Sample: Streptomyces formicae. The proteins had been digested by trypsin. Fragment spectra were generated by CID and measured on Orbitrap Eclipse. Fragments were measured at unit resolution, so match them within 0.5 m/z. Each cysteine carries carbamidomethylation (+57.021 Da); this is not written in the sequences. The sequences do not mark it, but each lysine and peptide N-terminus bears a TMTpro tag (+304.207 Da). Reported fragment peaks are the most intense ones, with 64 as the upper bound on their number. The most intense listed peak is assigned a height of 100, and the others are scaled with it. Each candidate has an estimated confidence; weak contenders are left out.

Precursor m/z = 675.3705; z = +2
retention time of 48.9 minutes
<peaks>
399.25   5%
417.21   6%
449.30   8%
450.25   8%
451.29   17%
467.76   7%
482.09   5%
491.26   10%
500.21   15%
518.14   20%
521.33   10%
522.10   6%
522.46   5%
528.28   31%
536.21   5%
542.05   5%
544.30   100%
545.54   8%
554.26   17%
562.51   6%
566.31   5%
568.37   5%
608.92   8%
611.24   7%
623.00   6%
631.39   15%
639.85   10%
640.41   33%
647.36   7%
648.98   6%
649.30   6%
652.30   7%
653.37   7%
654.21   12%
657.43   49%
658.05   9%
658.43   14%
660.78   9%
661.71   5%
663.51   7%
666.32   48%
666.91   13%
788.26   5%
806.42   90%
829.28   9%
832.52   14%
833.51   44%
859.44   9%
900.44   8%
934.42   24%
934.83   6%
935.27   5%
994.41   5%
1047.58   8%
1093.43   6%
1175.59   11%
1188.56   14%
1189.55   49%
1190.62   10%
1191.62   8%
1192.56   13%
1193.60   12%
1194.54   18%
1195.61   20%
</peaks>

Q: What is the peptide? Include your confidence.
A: GESLDGAIQR
Match confidence: 0.95

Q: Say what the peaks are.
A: 399.25 (y3-NH3), 491.26 (b2), 544.30 (y5), 663.51 (a4), 666.32 (parent-H2O^2), 788.26 (b5-H2O), 806.42 (b5), 859.44 (y8), 934.42 (b7), 1047.58 (b8), 1175.59 (b9)

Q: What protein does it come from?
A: Putative ADP-ribosylglycohydrolase (KY5_3496c, A0A291QAN5), residues 220 to 229.

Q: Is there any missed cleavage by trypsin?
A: None.

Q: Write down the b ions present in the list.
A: b2, b5, b7, b8 and b9.